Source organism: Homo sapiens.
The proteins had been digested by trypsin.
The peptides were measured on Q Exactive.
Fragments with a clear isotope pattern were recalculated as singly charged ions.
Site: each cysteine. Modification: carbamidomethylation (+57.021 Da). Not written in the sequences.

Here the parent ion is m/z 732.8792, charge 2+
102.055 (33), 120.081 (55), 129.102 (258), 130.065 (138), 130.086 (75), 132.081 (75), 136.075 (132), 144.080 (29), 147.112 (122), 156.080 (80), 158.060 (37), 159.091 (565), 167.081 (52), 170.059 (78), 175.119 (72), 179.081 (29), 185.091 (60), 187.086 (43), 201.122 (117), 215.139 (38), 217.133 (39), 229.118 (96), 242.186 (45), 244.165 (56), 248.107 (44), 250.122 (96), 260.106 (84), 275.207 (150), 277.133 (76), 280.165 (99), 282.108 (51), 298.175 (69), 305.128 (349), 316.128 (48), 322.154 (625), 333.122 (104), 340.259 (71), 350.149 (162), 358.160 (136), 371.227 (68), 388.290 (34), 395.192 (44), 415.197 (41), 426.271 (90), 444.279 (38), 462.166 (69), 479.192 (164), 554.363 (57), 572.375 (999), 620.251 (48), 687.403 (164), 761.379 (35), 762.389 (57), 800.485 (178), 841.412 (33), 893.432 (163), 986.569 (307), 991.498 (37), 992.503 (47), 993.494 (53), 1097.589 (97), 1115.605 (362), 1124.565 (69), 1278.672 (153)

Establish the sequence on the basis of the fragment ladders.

Precursor m/z 732.8792 at 2+ works out to 1463.744 Da neutral mass.

y ions read from the C-terminal end; the starting point is water plus a proton (19.018):
y1 147.112: +128.094 = K
y2 275.207: +128.095 = K
y3 388.290: +113.083 = L/I
y5 572.375: +184.085 = maybe P + S; order not shown
y6 687.403: +115.028 = D
y7 800.485: +113.082 = L/I
y8 986.569: +186.084 = W
y9 1115.605: +129.036 = E
y10 1278.672: +163.067 = Y
Last y -> MH+ (whole peptide): 186.08 = W

b fragments, read from the N-terminus, starting with one proton (1.007):
b2 350.149: +349.142 = maybe W + Y; order not shown
b3 479.192: +129.043 = E

So far the sequence reads WYEWLD[184.085 Da]LKK, with masses in place of the unread parts. I and L are not distinguished.

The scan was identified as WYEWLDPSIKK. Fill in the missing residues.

- PS: calculated 184.085, observed 184.085
Peptide mass: 1463.745 Da (calculated).

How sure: 0.99
Fragment annotation: 102.06 (immonium E), 129.10 (y1-H2O), 130.09 (y1-NH3), 136.08 (immonium Y), 147.11 (y1), 159.09 (immonium W), 167.08 (int(PS-H2O)), 185.09 (int(PS)), 201.12 (int(SI)), 229.12 (int(LD)), 242.19 (int(IK)), 275.21 (y2), 280.17 (int(PSI-H2O)), 298.18 (int(PSI)), 316.13 (int(EW)), 322.15 (a2), 350.15 (b2), 388.29 (y3), 415.20 (int(WLD)), 426.27 (int(PSIK)), 479.19 (b3), 554.36 (y5-H2O), 572.38 (y5), 687.40 (y6), 800.49 (y7), 986.57 (y8), 1097.59 (y9-H2O), 1115.61 (y9), 1278.67 (y10)